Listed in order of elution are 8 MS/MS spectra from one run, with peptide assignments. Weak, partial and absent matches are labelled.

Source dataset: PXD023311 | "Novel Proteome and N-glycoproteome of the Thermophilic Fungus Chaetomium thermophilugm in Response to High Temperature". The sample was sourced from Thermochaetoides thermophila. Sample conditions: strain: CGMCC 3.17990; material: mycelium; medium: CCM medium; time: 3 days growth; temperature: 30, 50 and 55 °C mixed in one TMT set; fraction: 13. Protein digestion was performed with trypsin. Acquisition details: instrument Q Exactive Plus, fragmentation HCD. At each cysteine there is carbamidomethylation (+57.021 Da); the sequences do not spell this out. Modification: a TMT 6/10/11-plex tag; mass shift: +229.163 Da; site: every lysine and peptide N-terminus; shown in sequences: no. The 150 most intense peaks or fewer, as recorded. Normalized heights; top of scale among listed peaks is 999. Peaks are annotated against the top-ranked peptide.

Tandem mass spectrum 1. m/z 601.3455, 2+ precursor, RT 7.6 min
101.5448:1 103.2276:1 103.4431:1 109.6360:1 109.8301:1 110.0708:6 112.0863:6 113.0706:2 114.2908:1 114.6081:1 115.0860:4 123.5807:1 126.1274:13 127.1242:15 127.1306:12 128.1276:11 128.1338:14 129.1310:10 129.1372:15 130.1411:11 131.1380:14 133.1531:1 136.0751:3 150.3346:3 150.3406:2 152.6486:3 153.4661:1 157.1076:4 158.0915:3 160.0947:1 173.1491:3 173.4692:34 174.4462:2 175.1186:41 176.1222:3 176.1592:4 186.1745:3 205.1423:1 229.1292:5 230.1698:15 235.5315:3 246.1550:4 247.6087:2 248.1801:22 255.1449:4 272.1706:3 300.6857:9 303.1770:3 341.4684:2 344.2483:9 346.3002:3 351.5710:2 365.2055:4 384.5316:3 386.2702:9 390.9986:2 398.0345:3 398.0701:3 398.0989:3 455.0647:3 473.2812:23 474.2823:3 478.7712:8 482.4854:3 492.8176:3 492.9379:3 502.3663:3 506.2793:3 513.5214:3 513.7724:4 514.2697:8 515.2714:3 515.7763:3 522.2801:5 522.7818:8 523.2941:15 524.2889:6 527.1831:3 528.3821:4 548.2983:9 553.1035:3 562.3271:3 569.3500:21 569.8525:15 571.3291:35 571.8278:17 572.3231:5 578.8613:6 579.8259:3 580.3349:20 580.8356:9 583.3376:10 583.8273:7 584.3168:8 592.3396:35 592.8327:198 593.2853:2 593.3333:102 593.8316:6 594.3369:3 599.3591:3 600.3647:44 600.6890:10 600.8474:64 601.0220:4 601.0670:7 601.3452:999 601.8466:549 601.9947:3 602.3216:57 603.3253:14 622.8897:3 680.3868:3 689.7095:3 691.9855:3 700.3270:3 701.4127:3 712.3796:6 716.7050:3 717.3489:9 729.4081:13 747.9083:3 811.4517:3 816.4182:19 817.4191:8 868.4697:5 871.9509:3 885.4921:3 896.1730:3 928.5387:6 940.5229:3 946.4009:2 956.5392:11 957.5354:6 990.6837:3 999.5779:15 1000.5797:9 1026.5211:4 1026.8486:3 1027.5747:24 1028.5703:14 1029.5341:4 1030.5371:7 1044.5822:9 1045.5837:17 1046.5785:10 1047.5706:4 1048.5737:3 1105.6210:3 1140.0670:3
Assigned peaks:
112.0863: R-17 immonium
126.1274: tag reporter
127.1242: tag reporter
127.1306: tag reporter
128.1276: tag reporter
128.1338: tag reporter
129.1310: tag reporter
129.1372: tag reporter
130.1411: tag reporter
131.1380: tag reporter
157.1076: y1-18
158.0915: y1-17
175.1186: y1
176.1222: y1 13C
229.1292: y2-17
230.1698: whole tag
246.1550: y2
365.2055: b4(2+)
386.2702: b1
473.2812: y5
474.2823: y5 13C
478.7712: b7(2+)
583.3376: b3-17
584.3168: y6-18
592.3396: p-18(2+)
592.8327: p-17(2+)
593.3333: p-17(2+) 13C
593.8316: p-17(2+) 13C2
594.3369: p-17(2+) 13C3
601.3452: p(2+)
601.8466: p(2+) 13C
700.3270: y7-17
701.4127: a4
712.3796: b4-17
717.3489: y7
729.4081: b4
811.4517: b5-17
816.4182: y8
817.4191: y8 13C
868.4697: b6-17
885.4921: b6
928.5387: a7
956.5392: b7
957.5354: b7 13C
999.5779: a8
1000.5797: a8 13C
1027.5747: b8
1028.5703: b8 13C
What it could be:
- RVDEVGAAR | favoured, 70%

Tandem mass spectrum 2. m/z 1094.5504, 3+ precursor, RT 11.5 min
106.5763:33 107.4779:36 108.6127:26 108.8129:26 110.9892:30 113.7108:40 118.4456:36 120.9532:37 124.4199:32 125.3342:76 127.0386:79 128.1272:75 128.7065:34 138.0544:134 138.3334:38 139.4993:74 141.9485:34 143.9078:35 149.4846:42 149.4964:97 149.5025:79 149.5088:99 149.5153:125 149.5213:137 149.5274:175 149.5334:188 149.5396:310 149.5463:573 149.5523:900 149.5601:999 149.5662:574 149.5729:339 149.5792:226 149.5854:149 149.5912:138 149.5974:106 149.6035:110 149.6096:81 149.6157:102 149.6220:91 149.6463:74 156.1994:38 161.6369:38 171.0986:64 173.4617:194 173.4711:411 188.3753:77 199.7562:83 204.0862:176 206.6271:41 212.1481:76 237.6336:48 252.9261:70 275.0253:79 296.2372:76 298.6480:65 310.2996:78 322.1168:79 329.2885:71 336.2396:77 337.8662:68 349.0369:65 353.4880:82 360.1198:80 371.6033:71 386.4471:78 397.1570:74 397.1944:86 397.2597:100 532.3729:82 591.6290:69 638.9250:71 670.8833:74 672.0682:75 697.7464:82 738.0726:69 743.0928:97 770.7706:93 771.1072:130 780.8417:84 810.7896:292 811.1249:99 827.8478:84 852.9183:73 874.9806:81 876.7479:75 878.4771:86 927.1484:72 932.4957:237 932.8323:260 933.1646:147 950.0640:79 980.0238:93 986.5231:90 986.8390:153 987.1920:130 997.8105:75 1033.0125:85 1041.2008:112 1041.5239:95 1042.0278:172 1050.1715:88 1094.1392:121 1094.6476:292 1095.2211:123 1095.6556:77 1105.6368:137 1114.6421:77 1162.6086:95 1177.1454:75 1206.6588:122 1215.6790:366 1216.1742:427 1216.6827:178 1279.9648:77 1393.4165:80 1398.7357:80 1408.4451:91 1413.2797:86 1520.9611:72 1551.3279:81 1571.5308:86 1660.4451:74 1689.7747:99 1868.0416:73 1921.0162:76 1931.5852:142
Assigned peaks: nothing assigned
What it could be: not identified

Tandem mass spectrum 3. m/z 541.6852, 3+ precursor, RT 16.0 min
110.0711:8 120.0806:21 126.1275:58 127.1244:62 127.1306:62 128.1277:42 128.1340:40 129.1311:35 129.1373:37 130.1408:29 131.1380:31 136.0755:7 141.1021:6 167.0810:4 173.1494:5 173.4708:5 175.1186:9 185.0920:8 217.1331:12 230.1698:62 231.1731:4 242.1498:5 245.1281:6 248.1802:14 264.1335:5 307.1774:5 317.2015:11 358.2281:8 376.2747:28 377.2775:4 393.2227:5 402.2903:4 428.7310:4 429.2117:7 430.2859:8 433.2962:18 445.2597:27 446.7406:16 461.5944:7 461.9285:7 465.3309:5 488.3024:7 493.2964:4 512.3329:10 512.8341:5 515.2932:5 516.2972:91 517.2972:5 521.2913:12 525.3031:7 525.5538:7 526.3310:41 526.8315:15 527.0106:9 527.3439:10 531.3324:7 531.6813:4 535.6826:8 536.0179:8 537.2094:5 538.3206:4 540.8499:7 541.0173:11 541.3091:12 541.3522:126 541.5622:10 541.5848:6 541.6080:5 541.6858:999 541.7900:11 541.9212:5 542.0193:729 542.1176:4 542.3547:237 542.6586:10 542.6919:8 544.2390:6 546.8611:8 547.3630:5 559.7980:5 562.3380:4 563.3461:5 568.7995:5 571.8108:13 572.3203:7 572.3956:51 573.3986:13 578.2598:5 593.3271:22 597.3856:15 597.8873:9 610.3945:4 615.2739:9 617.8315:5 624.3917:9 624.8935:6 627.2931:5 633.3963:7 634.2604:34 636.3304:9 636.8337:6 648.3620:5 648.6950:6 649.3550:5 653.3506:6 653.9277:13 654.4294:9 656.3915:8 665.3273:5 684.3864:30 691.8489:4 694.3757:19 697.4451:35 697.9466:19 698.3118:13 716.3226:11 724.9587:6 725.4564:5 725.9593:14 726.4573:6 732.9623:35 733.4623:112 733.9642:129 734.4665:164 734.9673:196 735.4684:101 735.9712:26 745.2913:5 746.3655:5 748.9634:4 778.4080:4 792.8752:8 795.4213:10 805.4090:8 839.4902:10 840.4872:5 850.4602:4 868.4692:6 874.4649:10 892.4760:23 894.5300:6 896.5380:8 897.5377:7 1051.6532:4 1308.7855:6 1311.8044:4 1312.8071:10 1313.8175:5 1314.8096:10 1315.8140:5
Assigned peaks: nothing assigned
What it could be: no reliable match

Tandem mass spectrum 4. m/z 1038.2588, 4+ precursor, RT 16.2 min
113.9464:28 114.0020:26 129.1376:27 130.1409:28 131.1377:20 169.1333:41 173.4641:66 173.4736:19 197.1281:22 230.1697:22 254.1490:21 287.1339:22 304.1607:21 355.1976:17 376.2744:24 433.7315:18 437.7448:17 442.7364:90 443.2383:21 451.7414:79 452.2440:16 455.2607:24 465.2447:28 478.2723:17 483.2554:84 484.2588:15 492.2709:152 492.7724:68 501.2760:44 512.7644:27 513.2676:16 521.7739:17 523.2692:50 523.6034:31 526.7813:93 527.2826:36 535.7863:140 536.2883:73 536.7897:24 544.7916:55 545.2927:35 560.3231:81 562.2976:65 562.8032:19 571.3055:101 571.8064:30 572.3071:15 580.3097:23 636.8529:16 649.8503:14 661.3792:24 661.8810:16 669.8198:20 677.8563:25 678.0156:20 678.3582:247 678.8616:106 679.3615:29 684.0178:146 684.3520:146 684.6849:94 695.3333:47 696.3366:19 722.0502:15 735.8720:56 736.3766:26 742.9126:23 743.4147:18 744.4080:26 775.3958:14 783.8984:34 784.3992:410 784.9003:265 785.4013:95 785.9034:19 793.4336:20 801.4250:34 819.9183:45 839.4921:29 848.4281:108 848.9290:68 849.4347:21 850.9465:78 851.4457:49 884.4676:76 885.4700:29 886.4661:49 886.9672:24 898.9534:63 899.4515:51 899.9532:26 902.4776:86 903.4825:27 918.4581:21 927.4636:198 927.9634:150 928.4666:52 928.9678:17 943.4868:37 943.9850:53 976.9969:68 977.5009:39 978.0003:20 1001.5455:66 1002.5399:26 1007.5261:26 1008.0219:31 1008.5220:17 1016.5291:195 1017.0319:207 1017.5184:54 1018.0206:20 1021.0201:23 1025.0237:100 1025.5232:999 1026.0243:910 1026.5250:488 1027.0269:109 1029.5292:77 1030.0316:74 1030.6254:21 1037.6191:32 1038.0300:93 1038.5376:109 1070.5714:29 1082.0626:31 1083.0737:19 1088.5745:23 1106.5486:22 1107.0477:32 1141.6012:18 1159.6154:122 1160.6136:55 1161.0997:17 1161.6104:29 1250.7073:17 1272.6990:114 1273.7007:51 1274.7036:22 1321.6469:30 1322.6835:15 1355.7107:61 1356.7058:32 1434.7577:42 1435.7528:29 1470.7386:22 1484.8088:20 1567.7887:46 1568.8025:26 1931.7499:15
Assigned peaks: nothing assigned
What it could be: unassigned

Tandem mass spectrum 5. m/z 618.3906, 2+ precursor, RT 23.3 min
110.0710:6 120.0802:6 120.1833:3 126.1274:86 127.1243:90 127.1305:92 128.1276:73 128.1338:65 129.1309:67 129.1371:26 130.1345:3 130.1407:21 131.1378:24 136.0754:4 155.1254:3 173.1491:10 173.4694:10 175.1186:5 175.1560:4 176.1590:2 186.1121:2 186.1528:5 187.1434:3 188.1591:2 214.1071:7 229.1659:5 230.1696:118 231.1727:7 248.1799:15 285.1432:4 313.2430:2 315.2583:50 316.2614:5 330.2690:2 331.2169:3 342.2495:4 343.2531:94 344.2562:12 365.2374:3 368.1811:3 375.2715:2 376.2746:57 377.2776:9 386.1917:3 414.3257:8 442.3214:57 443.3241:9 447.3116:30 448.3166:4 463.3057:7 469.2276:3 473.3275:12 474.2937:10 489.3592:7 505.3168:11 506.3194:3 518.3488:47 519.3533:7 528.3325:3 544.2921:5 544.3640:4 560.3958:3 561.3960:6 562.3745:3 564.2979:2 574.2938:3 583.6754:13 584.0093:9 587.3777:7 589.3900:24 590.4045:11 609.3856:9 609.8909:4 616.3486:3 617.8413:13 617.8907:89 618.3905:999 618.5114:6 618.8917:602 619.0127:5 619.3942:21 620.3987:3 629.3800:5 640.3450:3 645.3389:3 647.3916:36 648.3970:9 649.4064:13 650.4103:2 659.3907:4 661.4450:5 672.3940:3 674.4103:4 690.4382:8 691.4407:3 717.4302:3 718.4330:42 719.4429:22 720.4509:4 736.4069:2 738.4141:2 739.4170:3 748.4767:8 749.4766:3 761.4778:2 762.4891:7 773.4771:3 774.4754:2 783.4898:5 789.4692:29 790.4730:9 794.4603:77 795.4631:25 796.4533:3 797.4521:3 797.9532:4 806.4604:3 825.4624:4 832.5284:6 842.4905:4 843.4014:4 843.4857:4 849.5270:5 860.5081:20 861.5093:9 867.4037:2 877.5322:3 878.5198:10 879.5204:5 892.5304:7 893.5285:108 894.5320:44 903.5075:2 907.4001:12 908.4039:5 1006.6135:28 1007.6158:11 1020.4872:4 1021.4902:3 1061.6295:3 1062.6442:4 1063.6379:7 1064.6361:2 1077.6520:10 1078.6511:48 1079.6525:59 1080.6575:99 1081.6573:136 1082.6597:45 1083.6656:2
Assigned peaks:
120.0802: F immonium
126.1274: tag reporter
127.1243: tag reporter
127.1305: tag reporter
128.1276: tag reporter
128.1338: tag reporter
129.1309: tag reporter
129.1371: tag reporter
130.1345: tag reporter
130.1407: tag reporter
131.1378: tag reporter
230.1696: whole tag
231.1727: whole tag 13C
315.2583: a1
316.2614: a1 13C
343.2531: b1
344.2562: b1 13C
376.2746: y1
377.2776: y1 13C
414.3257: a2
442.3214: b2
443.3241: b2 13C
447.3116: y2
448.3166: y2 13C
518.3488: y3
519.3533: y3 13C
561.3960: a3
589.3900: b3
609.3856: p-18(2+)
609.8909: p-18(2+) 13C
618.3905: p(2+)
618.8917: p(2+) 13C
619.3942: p(2+) 13C2
629.3800: y4-18
647.3916: y4
648.3970: y4 13C
690.4382: a4
691.4407: a4 13C
718.4330: b4
719.4429: b4 13C
720.4509: b4 13C2
761.4778: a5
789.4692: b5
790.4730: b5 13C
794.4603: y5
795.4631: y5 13C
842.4905: b6-18
860.5081: b6
861.5093: b6 13C
893.5285: y6
894.5320: y6 13C
What it could be:
- IVFEAAK | probable, 90%
Probably co-isolated: NAETM[Oxidation]DLITIEK [z=3] - y2 505.3168, b3 544.2921, b4 645.3389, y5 832.5284, b6 907.4001, b7 1020.4872

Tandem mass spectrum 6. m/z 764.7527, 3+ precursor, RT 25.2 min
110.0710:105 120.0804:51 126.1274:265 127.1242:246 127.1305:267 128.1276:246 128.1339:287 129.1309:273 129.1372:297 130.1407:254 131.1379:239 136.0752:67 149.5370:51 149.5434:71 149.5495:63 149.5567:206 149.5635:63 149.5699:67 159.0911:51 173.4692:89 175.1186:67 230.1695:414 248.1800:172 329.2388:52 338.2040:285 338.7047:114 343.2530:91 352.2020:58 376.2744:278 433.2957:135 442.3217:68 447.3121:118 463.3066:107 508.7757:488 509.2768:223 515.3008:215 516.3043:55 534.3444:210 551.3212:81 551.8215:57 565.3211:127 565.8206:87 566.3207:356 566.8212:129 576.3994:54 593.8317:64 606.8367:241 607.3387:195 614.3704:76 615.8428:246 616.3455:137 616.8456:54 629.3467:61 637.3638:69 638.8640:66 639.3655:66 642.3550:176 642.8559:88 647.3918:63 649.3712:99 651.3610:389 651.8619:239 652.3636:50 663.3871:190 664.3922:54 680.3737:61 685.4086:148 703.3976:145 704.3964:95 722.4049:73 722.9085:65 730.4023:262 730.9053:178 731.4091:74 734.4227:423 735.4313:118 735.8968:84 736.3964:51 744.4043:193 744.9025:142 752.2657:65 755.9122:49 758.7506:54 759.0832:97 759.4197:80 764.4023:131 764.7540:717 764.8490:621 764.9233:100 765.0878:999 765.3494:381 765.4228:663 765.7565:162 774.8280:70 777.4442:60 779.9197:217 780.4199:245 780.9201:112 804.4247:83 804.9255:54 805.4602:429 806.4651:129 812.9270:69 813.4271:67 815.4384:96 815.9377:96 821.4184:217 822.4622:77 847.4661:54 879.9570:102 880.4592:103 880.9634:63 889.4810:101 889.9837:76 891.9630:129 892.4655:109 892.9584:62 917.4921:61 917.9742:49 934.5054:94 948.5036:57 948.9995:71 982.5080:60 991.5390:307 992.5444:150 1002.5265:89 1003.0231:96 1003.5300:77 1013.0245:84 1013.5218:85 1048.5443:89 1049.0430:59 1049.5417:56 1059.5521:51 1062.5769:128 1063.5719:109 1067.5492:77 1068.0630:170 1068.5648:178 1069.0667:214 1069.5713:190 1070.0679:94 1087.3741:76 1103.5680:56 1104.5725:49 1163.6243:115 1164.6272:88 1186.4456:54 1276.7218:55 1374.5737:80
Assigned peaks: nothing assigned
What it could be: none found

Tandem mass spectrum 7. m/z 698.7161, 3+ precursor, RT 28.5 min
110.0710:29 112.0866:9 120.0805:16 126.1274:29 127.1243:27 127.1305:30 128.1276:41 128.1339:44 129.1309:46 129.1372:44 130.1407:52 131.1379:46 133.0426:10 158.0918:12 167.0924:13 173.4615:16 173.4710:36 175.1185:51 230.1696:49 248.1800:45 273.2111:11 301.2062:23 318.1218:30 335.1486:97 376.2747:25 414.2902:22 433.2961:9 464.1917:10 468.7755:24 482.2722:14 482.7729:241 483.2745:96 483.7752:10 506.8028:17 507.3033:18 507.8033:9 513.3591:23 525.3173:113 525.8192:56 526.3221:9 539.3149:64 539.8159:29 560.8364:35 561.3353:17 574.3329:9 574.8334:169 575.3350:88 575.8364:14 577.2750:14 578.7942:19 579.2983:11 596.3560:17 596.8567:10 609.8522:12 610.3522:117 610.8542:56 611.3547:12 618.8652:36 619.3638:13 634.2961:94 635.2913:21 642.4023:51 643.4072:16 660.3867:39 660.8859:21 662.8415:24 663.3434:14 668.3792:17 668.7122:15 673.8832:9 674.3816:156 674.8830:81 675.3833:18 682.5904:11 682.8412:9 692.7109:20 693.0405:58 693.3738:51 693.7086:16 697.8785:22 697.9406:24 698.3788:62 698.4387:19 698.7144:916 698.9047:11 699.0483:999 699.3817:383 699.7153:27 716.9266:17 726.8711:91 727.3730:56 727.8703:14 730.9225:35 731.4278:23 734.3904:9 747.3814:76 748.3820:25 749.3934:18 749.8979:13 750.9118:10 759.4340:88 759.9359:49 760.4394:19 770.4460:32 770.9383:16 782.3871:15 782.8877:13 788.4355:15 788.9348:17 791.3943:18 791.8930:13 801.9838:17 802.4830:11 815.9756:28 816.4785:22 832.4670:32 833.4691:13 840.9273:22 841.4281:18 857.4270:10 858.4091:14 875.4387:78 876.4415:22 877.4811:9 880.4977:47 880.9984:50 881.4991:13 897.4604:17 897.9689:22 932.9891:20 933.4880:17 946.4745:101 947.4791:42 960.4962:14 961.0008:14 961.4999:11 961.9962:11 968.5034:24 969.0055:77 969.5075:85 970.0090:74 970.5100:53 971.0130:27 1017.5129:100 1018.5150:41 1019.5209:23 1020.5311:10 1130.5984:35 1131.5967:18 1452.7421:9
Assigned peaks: nothing assigned
What it could be: unknown

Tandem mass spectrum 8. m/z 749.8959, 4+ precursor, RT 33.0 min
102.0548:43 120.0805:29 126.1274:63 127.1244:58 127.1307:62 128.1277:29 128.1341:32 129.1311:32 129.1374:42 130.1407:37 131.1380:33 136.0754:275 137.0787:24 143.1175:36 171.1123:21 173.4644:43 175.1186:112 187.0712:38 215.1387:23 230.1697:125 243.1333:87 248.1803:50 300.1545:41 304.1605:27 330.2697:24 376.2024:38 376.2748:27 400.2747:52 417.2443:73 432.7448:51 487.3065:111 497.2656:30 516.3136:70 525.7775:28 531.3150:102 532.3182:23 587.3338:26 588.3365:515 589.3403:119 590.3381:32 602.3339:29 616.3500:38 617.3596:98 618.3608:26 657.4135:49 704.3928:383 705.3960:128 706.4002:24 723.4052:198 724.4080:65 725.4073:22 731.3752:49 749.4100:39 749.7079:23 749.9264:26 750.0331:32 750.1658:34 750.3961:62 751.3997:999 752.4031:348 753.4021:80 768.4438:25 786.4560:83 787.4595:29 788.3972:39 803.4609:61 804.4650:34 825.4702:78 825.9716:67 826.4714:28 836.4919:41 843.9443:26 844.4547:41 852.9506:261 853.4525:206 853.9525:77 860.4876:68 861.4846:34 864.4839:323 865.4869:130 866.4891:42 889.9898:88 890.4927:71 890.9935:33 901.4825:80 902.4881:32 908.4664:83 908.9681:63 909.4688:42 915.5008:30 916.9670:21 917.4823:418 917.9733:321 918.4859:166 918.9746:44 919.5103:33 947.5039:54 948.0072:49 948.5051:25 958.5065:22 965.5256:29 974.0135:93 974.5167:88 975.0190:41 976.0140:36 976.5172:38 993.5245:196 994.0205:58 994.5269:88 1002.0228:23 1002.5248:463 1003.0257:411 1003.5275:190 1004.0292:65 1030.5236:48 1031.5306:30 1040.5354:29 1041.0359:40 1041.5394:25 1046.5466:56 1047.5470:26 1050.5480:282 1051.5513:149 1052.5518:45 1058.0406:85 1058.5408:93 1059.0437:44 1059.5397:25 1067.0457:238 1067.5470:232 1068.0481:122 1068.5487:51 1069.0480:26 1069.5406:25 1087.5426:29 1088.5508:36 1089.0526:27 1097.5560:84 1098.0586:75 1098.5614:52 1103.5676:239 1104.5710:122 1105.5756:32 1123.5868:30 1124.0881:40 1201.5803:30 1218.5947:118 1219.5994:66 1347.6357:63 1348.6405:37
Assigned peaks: nothing assigned
What it could be: no peptide assigned